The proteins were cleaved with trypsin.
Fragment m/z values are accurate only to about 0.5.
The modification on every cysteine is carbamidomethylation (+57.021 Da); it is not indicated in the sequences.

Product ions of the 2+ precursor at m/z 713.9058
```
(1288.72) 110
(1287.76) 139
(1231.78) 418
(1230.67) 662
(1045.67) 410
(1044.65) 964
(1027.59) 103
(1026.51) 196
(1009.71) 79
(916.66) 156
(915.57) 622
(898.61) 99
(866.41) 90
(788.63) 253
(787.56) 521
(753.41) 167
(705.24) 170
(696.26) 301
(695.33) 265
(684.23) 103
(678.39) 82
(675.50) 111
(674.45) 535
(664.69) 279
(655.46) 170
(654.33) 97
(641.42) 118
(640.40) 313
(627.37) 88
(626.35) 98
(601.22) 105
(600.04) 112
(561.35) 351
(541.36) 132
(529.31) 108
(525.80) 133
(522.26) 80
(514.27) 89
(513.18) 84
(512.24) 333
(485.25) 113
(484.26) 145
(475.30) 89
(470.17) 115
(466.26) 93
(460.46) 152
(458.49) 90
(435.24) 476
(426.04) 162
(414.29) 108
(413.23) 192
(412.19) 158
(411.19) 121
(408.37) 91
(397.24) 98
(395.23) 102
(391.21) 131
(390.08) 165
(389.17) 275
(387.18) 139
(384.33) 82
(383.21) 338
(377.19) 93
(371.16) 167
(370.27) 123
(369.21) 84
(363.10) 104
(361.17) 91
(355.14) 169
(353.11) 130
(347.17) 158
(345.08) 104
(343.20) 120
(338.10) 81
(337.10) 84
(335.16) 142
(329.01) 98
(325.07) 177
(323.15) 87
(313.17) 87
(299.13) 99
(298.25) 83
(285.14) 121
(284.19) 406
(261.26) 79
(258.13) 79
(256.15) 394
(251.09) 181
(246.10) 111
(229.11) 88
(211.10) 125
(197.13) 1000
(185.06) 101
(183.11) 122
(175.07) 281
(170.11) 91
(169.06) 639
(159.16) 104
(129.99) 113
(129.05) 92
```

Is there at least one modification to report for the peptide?
No, nothing to report.

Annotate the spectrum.
129.05,a1
175.07,y1
229.11,y2-NH3
246.10,y2
256.15,b2
383.21,y3
395.23,b3-NH3
412.19,b3
512.24,y4
513.18,y4 13C
915.57,b7
916.66,b7 13C
1026.51,b8-H2O
1044.65,b8
1045.67,b8 13C

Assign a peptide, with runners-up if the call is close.
RVRNLLYEHAR - 99%

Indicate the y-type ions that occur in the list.
y1, y2, y3 and y4.

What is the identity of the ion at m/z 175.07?
At m/z 175.07: y1, corresponding to the last residue (R), charge 1+.

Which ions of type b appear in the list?
b2, b3, b7 and b8.

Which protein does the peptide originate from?
Serine--tRNA ligase, mitochondrial (Sars2, Q9JJL8), residues 39 to 49.